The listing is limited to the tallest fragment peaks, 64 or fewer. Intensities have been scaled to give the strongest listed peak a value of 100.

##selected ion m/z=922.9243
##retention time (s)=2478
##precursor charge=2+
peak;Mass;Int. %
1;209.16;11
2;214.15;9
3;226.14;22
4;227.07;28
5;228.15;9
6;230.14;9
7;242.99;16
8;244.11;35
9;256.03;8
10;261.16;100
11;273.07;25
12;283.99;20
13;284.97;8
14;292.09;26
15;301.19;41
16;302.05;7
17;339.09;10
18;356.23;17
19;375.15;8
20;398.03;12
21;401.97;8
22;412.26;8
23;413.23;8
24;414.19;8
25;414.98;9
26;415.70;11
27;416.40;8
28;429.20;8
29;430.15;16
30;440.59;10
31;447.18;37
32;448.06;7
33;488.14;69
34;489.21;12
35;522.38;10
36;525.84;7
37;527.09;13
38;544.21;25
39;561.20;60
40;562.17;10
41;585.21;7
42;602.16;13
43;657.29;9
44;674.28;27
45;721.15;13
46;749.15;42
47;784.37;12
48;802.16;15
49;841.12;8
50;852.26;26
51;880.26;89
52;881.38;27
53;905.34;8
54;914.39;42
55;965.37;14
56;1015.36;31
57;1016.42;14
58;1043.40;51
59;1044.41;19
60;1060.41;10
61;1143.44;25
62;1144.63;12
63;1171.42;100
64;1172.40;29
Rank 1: SREDNFMYQINWNK (99%)
Mods: none
Precursor mass error: +1.6 ppm
Explained intensity: 67%
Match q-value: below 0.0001
Protein match: DNA binding segregation protein (alfB, S5DQ56)
Species: Bacillus subtilis
Observed mass: 1843.834 Da
Explained peaks: 261.16 [y2], 447.18 [y3], 561.20 [y4], 674.28 [y5], 965.37 [y7], 244.11 [b2], 488.14 [b4], 602.16 [b5], 749.15 [b6], 880.26 [b7], 440.59 [b7^2], 1043.40 [b8], 1171.42 [b9], 242.99 [y2-H2O], 429.20 [y3-H2O], 430.15 [y3-NH3], 544.21 [y4-NH3], 657.29 [y5-NH3], 784.37 [y6-H2O], 226.14 [b2-H2O], 227.07 [b2-NH3], 585.21 [b5-NH3], 852.26 [a7], 1143.44 [a9], 448.06 [y3 13C], 489.21 [b4 13C], 562.17 [y4 13C], 881.38 [b7 13C], 1044.41 [b8 13C], 1172.40 [b9 13C]

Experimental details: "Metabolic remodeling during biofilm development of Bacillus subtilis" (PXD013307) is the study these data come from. The sample was taken from Bacillus subtilis subsp. subtilis NCIB 3610 = ATCC 6051 = DSM 10. Recorded for this sample: strain: NCIB 3610; material: pellicle biofilm cells; time: 32 h. Cleaved with trypsin. These are HCD spectra. Fragments were measured at unit resolution, so match them within 0.5 m/z.